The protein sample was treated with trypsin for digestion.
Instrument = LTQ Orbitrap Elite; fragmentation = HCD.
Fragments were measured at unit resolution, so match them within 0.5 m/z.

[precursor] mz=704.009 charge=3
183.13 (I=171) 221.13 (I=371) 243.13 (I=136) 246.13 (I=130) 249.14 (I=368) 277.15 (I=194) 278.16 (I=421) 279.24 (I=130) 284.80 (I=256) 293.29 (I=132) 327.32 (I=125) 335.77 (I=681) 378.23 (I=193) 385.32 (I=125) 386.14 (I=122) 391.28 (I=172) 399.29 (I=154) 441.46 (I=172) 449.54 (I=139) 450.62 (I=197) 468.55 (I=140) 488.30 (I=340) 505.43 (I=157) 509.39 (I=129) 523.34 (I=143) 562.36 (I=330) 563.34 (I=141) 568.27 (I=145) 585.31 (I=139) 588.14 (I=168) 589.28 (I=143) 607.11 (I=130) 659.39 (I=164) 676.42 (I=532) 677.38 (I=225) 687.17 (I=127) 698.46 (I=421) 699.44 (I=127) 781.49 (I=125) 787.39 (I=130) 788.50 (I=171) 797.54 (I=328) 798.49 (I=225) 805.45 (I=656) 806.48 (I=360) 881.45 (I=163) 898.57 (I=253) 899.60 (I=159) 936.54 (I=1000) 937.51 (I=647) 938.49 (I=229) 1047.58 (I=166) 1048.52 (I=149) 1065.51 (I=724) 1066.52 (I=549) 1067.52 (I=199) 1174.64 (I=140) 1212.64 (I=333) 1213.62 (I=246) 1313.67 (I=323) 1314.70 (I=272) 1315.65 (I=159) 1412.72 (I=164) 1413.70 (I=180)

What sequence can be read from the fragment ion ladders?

The precursor appears at m/z 704.009 with charge 3+; its neutral mass is 2109.005 Da.

y series, C-terminal end first, starting from the mass of water plus a proton (19.018):
y2 278.16: +259.14 = perhaps C + R, or K/Q + M (order unknown)
y3 391.28: +113.12 = L/I
y4 505.43: +114.15 = N
y5 562.36: +56.93 = G
y6 676.42: +114.06 = N
y7 805.45: +129.03 = E
y8 936.54: +131.09 = M
y9 1065.51: +128.97 = E
y10 1212.64: +147.13 = F
y11 1313.67: +101.03 = T
y12 1412.72: +99.05 = V
From the last y ion to the whole peptide (MH+): 697.29 = a gap, not read here

Series: b; read from: N-terminus; start: a proton (1.007):
b2 246.13: +245.12 = perhaps M + N (order unknown)
b4 488.30: +242.17 = perhaps E + L/I, or K/Q + N (order unknown)
b5 585.31: +97.01 = P
b6 698.46: +113.15 = L/I
b7 797.54: +99.08 = V
b8 898.57: +101.03 = T
b10 1174.64: +276.07 = perhaps E + F, or E + M(+15.99), or L/I + Y (order unknown)

That gives [245.12][242.17]PLVTFEMENGNL[259.14]; these steps do not settle the rest. Read L as L or I.

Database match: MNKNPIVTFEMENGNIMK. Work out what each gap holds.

The gap of 245.12 is MN, calculated 245.083.
The gap of 242.17 is KN, calculated 242.138.
The gap of 259.14 is MK, calculated 259.135.
Its calculated mass is 2109.006 Da, and the precursor gives 2109.005.

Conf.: very strong, 99%
Fragment matches: [(246.13, "b2"), (278.16, "y2"), (293.29, "b5²⁺"), (391.28, "y3"), (399.29, "b7²⁺"), (488.30, "b4"), (505.43, "y4"), (523.34, "b9²⁺"), (562.36, "y5"), (563.34, "y5 isotope"), (568.27, "b5-NH3"), (585.31, "b5"), (588.14, "b10²⁺"), (607.11, "y10²⁺"), (659.39, "y6-NH3"), (676.42, "y6"), (677.38, "y6 isotope"), (698.46, "b6"), (699.44, "b6 isotope"), (787.39, "y7-H2O"), (788.50, "y7-NH3"), (797.54, "b7"), (805.45, "y7"), (806.48, "y7 isotope"), (881.45, "b8-NH3"), (898.57, "b8"), (899.60, "b8 isotope"), (936.54, "y8"), (937.51, "y8 isotope"), (1047.58, "y9-H2O"), (1065.51, "y9"), (1066.52, "y9 isotope"), (1174.64, "b10"), (1212.64, "y10"), (1213.62, "y10 isotope"), (1313.67, "y11"), (1314.70, "y11 isotope"), (1412.72, "y12"), (1413.70, "y12 isotope")]